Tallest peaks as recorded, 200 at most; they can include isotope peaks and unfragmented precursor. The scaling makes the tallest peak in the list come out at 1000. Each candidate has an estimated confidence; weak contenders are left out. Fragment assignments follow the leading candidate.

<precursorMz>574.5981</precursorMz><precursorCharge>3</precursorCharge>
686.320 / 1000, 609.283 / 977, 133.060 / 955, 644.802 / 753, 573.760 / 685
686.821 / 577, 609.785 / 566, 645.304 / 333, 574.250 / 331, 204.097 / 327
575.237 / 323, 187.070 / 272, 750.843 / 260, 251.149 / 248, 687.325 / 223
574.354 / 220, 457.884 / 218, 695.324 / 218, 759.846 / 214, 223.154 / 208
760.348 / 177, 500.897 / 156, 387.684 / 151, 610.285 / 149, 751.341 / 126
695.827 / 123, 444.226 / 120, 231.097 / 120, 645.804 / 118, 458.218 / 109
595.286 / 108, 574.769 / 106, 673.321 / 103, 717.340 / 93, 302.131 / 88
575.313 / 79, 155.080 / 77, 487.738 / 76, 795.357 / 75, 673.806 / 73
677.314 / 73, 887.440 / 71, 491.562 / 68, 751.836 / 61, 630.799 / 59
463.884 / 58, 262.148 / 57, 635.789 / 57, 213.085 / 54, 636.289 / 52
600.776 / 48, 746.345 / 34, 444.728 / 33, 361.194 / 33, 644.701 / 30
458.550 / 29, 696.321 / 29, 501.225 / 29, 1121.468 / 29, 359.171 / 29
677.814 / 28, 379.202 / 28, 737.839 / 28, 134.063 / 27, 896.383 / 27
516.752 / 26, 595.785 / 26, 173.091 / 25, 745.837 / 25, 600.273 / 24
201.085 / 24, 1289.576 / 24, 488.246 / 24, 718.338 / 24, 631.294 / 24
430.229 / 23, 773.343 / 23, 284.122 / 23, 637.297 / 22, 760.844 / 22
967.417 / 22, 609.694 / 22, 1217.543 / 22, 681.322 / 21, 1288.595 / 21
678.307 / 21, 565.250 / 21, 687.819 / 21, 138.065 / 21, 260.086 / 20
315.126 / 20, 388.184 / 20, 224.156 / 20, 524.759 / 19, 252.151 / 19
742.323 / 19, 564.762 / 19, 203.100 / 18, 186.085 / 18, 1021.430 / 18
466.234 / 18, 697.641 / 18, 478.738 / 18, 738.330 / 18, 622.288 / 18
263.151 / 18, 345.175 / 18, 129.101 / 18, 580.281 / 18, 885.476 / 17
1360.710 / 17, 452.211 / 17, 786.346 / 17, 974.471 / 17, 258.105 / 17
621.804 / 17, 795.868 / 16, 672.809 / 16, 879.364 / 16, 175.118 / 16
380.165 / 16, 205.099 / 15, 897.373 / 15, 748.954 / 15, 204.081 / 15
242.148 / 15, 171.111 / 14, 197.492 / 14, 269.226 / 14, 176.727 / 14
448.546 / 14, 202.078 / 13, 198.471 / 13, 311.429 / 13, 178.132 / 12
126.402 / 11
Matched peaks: 133.060 y1 +N, 204.097 y2 +A, 251.149 b2 +HI, 379.202 b3 +Q, 466.234 b4 +S, 580.281 b5 +N, 717.340 b6 +H, 359.171 b6²⁺, 387.684 b7²⁺ +G, 887.440 b8 +L, 444.226 b8²⁺, 974.471 b9 +S, 487.738 b9²⁺, 1217.543 b12 +GDA, 609.283 b12²⁺, 1288.595 b13 +A, 644.802 b13²⁺, 695.324 b14²⁺ +T, 759.846 b15²⁺ +E, 795.357 b16²⁺ +A, 186.085 y2-H2O, 187.070 y2-NH3, 315.126 y3-H2O, 361.194 b3-H2O, 478.738 b9-H2O²⁺, 564.762 b11-H2O²⁺, 565.250 b11-NH3²⁺, 600.273 b12-H2O²⁺, 600.776 b12-NH3²⁺, 635.789 b13-H2O²⁺, 686.320 b14-H2O²⁺, 750.843 b15-H2O²⁺, 786.346 b16-H2O²⁺, 223.154 a2, 155.080 internal-AT-H2O, 171.111 internal-GL, 173.091 internal-AT, 201.085 internal-EA, 203.100 internal-TE-CO, 213.085 internal-TE-H2O, 231.097 internal-TE, 242.148 internal-IQ, 258.105 internal-DAA, 260.086 internal-SGD, 284.122 internal-ATE-H2O, 302.131 internal-ATE, 134.063 y1 isotope, 205.099 y2 isotope, 224.156 a2 isotope, 252.151 b2 isotope, 388.184 b7²⁺ isotope, 444.728 b8²⁺ isotope, 609.785 b12²⁺ isotope, 610.285 b12²⁺ 2nd isotope, 636.289 b13-H2O²⁺ isotope, 645.304 b13²⁺ isotope, 645.804 b13²⁺ 2nd isotope, 686.821 b14-H2O²⁺ isotope, 687.325 b14-H2O²⁺ 2nd isotope, 695.827 b14²⁺ isotope, 718.338 b6 isotope, 751.341 b15-H2O²⁺ isotope, 751.836 b15-H2O²⁺ 2nd isotope, 760.348 b15²⁺ isotope, 760.844 b15²⁺ 2nd isotope
Proposed peptide: HIQSNHGLSGDAATEAN (99%)
Mass error: -2.3 ppm
Intensity explained: 71%
Bond coverage: 13 of 16
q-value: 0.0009
Specificity: one end was not made by the enzyme

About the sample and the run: The sample: organism: Synechococcus; treatment: cyanophage infection. Proteins were subjected to digestion with trypsin. Tandem mass spectra were obtained on Q Exactive by means of HCD fragmentation.